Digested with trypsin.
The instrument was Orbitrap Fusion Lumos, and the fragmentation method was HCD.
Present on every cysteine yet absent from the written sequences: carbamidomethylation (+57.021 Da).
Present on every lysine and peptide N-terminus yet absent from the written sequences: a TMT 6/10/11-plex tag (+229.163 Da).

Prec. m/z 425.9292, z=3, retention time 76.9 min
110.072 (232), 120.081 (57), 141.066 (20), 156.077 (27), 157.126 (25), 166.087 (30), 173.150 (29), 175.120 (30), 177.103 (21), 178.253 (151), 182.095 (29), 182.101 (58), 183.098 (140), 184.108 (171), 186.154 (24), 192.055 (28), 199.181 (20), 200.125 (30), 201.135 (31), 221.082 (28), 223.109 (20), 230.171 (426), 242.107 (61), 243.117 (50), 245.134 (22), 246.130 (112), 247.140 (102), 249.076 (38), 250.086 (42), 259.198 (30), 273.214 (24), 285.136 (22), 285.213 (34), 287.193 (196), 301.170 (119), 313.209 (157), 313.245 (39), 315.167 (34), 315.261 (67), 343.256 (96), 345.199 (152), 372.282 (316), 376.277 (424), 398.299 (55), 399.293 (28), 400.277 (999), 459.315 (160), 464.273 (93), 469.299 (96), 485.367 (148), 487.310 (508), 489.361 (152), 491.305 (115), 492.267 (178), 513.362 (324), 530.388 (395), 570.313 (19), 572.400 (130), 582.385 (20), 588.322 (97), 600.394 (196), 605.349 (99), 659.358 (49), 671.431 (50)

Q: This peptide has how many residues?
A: 8 residues in total.

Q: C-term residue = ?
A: K = lysine.

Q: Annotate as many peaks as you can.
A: y1 +K at 376.277, y2 +D at 491.305, y3 +N at 605.349, b1 +L at 343.256, b2 +G at 400.277, b3 +S at 487.310, b4 +L at 600.394, b5 +A at 671.431, y3-NH3 at 588.322, y4-NH3 at 659.358, b3-H2O at 469.299, b4-H2O at 582.385, a1 at 315.261, a2 at 372.282, a3 at 459.315, a4 at 572.400, cleaved tag at 230.171

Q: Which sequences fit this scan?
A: LGSLANDK
Match confidence: 99%